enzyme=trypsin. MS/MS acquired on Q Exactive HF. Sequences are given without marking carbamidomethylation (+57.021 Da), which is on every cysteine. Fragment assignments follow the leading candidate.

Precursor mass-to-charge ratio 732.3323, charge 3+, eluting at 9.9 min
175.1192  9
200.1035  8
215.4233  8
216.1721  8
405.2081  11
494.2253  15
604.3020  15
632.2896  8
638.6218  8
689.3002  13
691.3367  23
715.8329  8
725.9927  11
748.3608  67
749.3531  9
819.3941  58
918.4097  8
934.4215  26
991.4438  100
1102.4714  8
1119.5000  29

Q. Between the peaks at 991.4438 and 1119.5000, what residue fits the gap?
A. The match is glutamine (Q): gap 128.0562, residue mass 128.0586.

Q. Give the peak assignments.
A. 175.12 (y(1)), 405.21 (y(3)), 604.30 (y(5)), 691.34 (y(6)), 748.36 (y(7)), 819.39 (y(8)), 934.42 (y(9)), 991.44 (y(10)), 1119.50 (y(11)), 632.29 (b(6)), 918.41 (b(10)), 1102.47 (y(11)-NH3), 494.23 (b(11)-H2O^2), 200.10 (int AQ)

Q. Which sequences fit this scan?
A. TDKGETASGASAQGDAGSAQTER (0.99)

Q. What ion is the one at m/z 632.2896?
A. m/z 632.2896 is due to b(6), that is, the first 6 residues (TDKGET), charge 1+.

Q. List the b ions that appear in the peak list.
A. b6 and b10.